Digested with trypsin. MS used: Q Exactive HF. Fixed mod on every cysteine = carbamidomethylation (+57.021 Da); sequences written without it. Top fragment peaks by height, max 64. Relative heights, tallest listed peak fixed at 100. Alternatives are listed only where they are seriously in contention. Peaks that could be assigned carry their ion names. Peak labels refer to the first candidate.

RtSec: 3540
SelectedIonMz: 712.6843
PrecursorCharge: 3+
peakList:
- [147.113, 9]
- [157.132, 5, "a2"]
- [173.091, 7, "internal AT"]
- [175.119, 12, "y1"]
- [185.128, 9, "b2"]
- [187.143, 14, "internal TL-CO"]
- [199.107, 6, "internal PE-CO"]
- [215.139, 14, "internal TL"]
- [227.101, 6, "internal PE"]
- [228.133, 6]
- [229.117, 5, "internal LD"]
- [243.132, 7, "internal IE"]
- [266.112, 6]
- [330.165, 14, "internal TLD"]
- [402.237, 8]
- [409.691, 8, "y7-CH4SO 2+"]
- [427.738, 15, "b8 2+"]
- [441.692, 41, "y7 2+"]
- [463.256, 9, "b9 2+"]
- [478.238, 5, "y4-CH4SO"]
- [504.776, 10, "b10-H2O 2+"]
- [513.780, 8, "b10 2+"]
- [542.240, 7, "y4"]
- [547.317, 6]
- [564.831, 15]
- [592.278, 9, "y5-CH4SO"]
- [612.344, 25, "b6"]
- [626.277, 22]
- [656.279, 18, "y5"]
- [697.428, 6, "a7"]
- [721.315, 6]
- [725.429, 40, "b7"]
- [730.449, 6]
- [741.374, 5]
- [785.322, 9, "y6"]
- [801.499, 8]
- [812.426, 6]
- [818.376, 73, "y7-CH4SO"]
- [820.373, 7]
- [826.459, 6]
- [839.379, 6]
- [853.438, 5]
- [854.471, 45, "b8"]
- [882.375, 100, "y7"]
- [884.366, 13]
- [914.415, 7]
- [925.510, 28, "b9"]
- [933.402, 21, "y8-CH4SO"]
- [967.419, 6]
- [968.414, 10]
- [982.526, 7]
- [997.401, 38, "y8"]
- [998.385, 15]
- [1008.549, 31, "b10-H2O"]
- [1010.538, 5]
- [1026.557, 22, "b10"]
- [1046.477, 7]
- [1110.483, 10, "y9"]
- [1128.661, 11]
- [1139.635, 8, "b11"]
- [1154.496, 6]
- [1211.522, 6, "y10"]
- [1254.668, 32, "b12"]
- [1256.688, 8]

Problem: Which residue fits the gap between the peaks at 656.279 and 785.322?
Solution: Measured gap 129.043 versus residue mass 129.043: a match to glutamate (E).

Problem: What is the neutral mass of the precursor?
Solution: Applying (m/z − 1.00728) × 3 yields 2135.031 Da.

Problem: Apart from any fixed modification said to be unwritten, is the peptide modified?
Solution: Yes. Mods: oxidation on M18.

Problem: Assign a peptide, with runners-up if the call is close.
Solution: AIRDGVIEATLDPENGYM[Oxidation]R
Confidence in the match: 99%

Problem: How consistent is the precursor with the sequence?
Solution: Against the calculated m/z of 712.6845, the error is -0.3 ppm.

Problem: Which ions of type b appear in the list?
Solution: b2, b6, b7, b8, b9, b10, b11 and b12.

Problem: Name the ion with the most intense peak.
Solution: Peak at m/z 882.375, assigned y7: the last 7 residues (PENGYMR), charge 1+.

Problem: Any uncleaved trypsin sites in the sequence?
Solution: Cleavage was missed after R3, for a total of 1.